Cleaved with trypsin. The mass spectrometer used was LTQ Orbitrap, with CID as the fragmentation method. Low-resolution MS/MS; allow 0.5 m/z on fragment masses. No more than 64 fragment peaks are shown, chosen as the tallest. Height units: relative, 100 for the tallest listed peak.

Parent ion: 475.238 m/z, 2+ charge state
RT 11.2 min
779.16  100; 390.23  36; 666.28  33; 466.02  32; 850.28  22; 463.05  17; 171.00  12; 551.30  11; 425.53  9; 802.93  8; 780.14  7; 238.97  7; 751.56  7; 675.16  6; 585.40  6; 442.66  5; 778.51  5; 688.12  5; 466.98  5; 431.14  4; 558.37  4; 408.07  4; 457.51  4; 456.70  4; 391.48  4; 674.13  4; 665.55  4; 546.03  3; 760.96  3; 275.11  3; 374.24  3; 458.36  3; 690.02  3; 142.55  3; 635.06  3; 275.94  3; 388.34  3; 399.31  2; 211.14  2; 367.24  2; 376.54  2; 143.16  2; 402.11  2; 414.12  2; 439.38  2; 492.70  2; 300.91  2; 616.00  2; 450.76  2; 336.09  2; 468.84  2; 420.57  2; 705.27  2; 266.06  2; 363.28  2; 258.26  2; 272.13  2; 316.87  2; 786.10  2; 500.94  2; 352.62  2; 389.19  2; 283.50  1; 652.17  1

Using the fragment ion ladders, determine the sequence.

The uncharged mass of the precursor at m/z 475.238 (2+) is 948.461 Da.

The y ladder begins at 19.018 (water plus a proton) and is read from the C-terminus:
y(n) 551.30: +532.28 = residues left unassigned
y(n) 666.28: +114.98 = D
y(n) 779.16: +112.88 = L/I
y(n) 850.28: +71.12 = A
What is left from the last y ion to MH+: 99.19 = V

b ions in order from the N-terminus, measured from a proton (1.007):
b2 171.00: +169.99 = possibly A + V, or G + L/I (order not shown)
b4 399.31: +228.31 = possibly D + L/I, or E + V, or M + P, or N + N (order not shown)
b5 546.03: +146.72 = a gap consistent with F, or M(+15.99)
b6 674.13: +128.10 = K/Q
The last b ion falls 257.33 short of MH+ minus water, which corresponds to possibly A + W, or C(+57.02) + P, or E + K/Q, or R + T (order not shown)

Putting the steps together: VALD<146.72>(K/Q)<257.33>. This is not a full sequence. L stands for leucine or isoleucine, which have the same mass.

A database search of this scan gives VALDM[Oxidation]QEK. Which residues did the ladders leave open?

146.72 Da is M[Oxidation], whose residues add up to 147.035.
257.33 Da is EK, whose residues add up to 257.138.
Total: 948.459 Da calculated, 948.461 Da from the precursor.

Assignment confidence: firm, 99%
Marked peaks:
mz,ion
143.16,a2
171.00,b2
390.23,y6^2
399.31,b4
425.53,y7^2
466.02,parent-H2O^2
546.03,b5
551.30,y4
666.28,y5
674.13,b6
779.16,y6
780.14,y6+i
850.28,y7